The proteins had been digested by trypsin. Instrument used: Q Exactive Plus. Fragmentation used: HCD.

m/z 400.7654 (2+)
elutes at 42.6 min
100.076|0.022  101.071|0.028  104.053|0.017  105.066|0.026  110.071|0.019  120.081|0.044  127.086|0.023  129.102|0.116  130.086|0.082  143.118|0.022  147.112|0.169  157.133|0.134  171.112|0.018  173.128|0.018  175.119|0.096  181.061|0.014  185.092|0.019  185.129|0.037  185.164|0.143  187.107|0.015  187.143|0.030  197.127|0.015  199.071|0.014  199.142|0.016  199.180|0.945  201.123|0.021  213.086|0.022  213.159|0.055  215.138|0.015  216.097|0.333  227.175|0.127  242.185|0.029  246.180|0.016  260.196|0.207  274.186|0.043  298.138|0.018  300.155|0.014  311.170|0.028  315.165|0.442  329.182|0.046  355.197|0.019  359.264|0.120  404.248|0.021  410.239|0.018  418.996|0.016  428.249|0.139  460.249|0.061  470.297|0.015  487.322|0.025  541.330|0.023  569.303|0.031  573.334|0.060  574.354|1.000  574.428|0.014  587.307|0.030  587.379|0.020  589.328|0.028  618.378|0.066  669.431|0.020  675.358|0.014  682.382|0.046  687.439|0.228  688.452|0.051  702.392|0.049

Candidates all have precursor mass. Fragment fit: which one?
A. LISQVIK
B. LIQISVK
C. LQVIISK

A
Per candidate, the matched b and y ions number 8 for A, 5 for B and 2 for C.

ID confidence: strong
Alternatives: LISQVLK (very weak)
Matched peaks, assuming the first: 101.07 [imm. Q] | 129.10 [y1-H2O] | 130.09 [y1-NH3] | 147.11 [y1] | 173.13 [internal-IS-CO] | 185.16 [internal-VI-CO] | 199.18 [a2] | 201.12 [internal-IS] | 213.16 [internal-VI] | 216.10 [internal-SQ] | 227.18 [b2] | 242.19 [y2-H2O] | 260.20 [y2] | 311.17 [internal-ISQ-H2O] | 315.17 [internal-SQV] | 329.18 [internal-ISQ] | 359.26 [y3] | 428.25 [internal-ISQV] | 470.30 [y4-NH3] | 487.32 [y4] | 541.33 [b5] | 574.35 [y5] | 669.43 [y6-H2O] | 687.44 [y6]